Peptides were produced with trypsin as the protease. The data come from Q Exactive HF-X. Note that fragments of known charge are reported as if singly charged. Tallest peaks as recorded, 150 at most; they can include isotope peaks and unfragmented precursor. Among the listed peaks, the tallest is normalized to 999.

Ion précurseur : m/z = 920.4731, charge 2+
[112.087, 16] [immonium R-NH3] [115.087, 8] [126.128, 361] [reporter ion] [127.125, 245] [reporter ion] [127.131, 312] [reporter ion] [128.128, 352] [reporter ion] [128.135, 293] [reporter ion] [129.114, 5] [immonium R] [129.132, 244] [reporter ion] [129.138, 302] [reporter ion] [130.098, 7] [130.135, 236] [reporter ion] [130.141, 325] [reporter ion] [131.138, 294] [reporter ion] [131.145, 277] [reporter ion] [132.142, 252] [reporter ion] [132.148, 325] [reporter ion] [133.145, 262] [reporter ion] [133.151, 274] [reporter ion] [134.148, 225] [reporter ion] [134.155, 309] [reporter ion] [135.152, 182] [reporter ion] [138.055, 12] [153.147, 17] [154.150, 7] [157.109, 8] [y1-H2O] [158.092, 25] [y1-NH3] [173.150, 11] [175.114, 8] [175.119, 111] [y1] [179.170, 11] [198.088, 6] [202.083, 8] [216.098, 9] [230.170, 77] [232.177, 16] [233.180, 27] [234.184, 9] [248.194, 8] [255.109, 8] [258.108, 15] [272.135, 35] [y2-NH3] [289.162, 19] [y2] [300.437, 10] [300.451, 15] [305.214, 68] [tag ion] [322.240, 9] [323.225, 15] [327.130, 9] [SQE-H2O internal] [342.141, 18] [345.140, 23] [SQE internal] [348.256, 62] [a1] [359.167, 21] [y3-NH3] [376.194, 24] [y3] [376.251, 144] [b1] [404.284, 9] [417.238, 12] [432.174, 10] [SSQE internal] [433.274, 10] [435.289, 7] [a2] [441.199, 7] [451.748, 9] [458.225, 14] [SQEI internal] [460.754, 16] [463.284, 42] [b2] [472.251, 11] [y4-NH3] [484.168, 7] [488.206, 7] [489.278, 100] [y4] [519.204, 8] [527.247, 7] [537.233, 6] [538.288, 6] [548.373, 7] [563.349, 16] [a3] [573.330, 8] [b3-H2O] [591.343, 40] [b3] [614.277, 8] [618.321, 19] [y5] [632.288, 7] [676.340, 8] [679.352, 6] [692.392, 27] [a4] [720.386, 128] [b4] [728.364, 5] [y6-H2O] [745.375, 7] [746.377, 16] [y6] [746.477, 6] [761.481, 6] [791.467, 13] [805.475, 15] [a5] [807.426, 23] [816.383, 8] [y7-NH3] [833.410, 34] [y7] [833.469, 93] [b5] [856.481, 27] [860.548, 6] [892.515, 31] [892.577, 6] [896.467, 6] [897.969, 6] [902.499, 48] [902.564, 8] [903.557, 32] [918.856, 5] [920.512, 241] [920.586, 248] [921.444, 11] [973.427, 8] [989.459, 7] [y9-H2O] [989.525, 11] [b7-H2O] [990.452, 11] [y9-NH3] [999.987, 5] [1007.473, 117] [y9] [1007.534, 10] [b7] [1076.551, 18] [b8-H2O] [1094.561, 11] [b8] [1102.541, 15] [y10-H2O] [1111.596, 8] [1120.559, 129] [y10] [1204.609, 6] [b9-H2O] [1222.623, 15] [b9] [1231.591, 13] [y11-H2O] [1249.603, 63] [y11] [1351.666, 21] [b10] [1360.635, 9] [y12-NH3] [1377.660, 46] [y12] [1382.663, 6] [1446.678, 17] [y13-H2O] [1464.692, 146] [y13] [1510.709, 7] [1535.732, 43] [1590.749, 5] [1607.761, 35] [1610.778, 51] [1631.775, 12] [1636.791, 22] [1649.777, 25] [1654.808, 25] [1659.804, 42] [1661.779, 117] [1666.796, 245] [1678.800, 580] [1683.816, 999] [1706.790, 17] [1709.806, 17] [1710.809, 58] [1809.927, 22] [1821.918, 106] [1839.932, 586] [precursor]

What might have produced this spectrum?
[TMTpro]-ASQEISSSQELSNR
Reliability: 0.99
Other candidates: none

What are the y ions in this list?
y1, y2, y3, y4, y5, y6, y7, y9, y10, y11, y12 and y13.